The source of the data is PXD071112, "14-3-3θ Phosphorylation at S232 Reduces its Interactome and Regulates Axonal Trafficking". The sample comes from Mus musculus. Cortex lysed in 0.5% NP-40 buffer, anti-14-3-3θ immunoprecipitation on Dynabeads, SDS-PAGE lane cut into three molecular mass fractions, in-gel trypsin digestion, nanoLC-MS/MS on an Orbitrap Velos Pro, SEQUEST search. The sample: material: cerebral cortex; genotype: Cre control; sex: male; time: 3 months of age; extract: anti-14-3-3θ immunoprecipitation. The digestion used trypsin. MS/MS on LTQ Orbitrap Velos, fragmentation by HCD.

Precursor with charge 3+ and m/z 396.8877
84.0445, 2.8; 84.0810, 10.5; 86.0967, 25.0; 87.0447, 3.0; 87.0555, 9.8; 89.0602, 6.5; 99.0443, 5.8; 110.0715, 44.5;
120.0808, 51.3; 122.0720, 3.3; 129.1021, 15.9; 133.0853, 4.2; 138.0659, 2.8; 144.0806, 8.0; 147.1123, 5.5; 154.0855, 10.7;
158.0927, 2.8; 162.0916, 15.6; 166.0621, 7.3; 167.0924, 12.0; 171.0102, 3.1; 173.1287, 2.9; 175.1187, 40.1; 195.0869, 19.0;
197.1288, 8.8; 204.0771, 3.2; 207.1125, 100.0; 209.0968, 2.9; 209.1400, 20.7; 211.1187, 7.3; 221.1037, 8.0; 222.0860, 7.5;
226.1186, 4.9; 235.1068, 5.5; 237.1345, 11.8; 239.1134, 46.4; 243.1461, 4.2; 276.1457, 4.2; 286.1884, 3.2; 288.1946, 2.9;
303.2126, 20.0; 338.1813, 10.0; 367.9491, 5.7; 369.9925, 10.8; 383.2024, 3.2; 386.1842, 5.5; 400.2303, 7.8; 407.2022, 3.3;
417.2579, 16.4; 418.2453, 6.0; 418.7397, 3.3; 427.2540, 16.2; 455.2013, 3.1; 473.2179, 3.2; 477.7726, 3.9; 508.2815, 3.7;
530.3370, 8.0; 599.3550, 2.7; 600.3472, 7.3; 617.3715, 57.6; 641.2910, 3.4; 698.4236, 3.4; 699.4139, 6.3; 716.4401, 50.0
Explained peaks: 175.12 is y1 | 303.21 is y2 | 417.26 is y3 | 530.34 is y4 | 617.37 is y5 | 716.44 is y6 | 427.25 is y7^2+ | 477.77 is y8^2+ | 235.11 is b2 | 473.22 is b4 | 158.09 is y1-NH3 | 286.19 is y2-NH3 | 400.23 is y3-NH3 | 599.36 is y5-H2O | 600.35 is y5-NH3 | 698.42 is y6-H2O | 699.41 is y6-NH3 | 418.25 is y7-H2O^2+ | 418.74 is y7-NH3^2+ | 455.20 is b4-H2O | 207.11 is a2 | 209.14 is internal-HV-CO | 211.12 is internal-TH-CO | 221.10 is internal-TH-H2O | 237.13 is internal-HV | 239.11 is internal-TH | 243.15 is internal-NK | 338.18 is internal-THV | 386.18 is internal-FTH | 84.08 is Imm-K-NH3 | 86.10 is Imm-L/I | 87.06 is Imm-N | 110.07 is Imm-H | 120.08 is Imm-F
Ranked matches:
* SFTHVSINKR | 0.99
Molecular formula: C52H85N17O15
Precursor mass error: +0.1 ppm
Intensity explained: 76%
Bond coverage: 8 of 9
From protein: Leucine-rich glioma-inactivated protein 1 (Lgi1, Q9JIA1)
Species: Mus musculus
Precursor neutral mass: 1187.641 Da
Order not fixed by the main ion series: S1-F2